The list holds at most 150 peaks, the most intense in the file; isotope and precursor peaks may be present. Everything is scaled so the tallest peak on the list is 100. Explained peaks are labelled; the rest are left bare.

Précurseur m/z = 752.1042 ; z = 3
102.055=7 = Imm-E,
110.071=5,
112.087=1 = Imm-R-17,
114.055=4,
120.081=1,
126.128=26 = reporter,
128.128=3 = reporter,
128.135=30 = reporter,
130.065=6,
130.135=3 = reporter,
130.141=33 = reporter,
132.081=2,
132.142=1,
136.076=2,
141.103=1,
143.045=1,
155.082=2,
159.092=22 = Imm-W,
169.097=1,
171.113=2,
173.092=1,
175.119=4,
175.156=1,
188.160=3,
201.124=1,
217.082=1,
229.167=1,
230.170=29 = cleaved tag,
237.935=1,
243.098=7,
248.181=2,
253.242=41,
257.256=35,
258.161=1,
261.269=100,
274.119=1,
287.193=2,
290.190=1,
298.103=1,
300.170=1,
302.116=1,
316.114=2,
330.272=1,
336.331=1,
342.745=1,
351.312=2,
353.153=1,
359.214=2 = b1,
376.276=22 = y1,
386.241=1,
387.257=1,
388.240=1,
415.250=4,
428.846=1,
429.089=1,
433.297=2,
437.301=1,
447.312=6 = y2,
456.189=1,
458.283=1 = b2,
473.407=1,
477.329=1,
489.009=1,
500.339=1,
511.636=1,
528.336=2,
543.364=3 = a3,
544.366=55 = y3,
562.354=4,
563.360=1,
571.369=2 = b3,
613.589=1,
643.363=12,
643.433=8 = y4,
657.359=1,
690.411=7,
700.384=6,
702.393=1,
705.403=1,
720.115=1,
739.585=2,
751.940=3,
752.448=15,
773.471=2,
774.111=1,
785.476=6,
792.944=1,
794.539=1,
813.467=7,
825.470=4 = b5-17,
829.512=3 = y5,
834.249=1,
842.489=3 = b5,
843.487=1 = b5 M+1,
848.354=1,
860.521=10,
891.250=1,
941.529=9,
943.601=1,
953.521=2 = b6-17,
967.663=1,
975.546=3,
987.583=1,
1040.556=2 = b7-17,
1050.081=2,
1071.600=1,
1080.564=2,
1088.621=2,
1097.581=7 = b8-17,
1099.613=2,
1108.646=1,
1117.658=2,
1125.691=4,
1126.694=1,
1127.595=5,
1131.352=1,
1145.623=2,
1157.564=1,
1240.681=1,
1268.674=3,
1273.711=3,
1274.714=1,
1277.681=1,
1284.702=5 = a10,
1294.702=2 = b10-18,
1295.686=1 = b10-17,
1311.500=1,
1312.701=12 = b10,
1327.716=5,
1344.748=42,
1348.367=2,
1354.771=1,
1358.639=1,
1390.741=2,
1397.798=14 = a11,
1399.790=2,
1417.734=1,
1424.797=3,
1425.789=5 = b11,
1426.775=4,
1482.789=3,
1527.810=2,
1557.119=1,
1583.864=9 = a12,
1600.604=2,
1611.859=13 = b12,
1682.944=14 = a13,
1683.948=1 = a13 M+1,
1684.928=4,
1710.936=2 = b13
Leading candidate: [TMT6plex]-EVIRDQSGPTIWVPAK[TMT6plex] (confidence 0.99)
Mods: a TMT 6/10/11-plex tag on the N-terminus and a TMT 6/10/11-plex tag on K16; Elemental formula: C97[13C]8H170N24[15N]2O28; Monoisotopic mass: 2253.2887 Da; Error: +0.9 ppm; Cleavages seen: 10 of 15; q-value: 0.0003; Protein: Disks large protein 1 (MGAL_10B041582, A0A8B6ENN7); Order not shown by the fragments: R4-D5, Q6-T10

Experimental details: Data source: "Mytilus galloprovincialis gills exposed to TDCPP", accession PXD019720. Sample species: Mytilus galloprovincialis. Experimental condition: run type: fraction series; material: gills; mixed conditions: control, solvent control (acetone) and TDCPP 10 µg/L at 7 and 28 days; extract: high pH reversed-phase peptide fraction; fraction: fraction 6. Proteins were subjected to digestion with trypsin. Mass spectrometer used: LTQ Orbitrap Elite.